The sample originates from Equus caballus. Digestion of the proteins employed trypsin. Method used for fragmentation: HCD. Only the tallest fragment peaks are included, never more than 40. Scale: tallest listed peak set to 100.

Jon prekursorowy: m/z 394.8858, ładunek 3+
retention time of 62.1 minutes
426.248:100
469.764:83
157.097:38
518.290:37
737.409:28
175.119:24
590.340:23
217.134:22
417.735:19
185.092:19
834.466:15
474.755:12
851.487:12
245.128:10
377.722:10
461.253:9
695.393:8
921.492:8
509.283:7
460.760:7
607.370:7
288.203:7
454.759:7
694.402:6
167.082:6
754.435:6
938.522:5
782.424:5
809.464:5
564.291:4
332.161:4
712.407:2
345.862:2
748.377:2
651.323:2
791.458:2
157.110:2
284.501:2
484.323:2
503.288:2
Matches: {"FPSPFYRLR": "secure, 99%"}
Molecular formula: C58H83N15O12 | Precursor error: +0.9 ppm | Share of listed intensity explained: 91% | Bonds covered: 7 of 8 | Protein match: Tartrate-resistant acid phosphatase type 5 (ACP5, F6WFF6) | Protein's organism: Equus caballus | Observed mass: 1181.636 Da | Cleavage: one end was not made by the enzyme | Order not fixed by the main ion series: Y6-R7
Ion assignments:
175.119  y1
288.203  y2
607.370  y4
754.435  y5
377.722  y5++
851.487  y6
426.248  y6++
284.501  y6+++
938.522  y7
469.764  y7++
518.290  y8++
345.862  y8+++
245.128  b2
332.161  b3
157.110  y1-H2O
590.340  y4-NH3
737.409  y5-NH3
834.466  y6-NH3
417.735  y6-NH3++
921.492  y7-NH3
460.760  y7-H2O++
461.253  y7-NH3++
509.283  y8-H2O++
217.134  a2
157.097  int. PS-CO
167.082  int. PS-H2O
185.092  int. PS
564.291  int. PFYR
748.377  int. PSPFYR